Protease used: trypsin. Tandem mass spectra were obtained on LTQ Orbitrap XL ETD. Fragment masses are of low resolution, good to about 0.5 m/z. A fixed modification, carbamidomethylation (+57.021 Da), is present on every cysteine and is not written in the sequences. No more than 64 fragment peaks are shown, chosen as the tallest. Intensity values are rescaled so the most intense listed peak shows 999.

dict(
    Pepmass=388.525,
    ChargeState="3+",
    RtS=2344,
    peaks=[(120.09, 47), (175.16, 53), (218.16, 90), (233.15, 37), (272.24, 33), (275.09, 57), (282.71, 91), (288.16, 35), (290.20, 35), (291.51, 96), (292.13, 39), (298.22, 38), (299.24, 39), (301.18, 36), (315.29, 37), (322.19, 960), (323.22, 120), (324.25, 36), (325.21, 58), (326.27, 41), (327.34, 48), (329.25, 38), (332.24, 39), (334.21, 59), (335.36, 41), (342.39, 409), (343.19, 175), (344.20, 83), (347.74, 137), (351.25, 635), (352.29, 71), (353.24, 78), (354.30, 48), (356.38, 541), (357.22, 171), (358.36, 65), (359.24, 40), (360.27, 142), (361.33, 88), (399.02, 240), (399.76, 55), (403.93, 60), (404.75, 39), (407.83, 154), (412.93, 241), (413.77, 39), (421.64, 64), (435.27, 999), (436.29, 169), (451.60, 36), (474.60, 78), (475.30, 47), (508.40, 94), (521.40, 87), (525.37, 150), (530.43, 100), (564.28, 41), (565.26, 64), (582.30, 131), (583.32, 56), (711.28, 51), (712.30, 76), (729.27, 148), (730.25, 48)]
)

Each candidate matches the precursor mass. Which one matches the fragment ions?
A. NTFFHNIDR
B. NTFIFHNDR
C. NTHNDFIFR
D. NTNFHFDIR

Chosen: C (NTHNDFIFR). Series b and y, matched ions: 6 for A, 6 for B, 11 for C and 5 for D.

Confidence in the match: near certain, 99%
Peaks accounted for: y1 at 175.16; y2 at 322.19; y3 at 435.27; y3++ at 218.16; y8++ at 525.37; b3 at 353.24; b6 at 729.27; b6-H2O at 711.28; b6-H2O++ at 356.38; b7-H2O++ at 412.93; a3 at 325.21; b5-H2O++ or y4-H2O++ at 282.71; b5++ or y4++ at 291.51; y4 or b5 at 582.30; immonium F at 120.09; y3 iso1 at 436.29; b6 iso1 at 730.25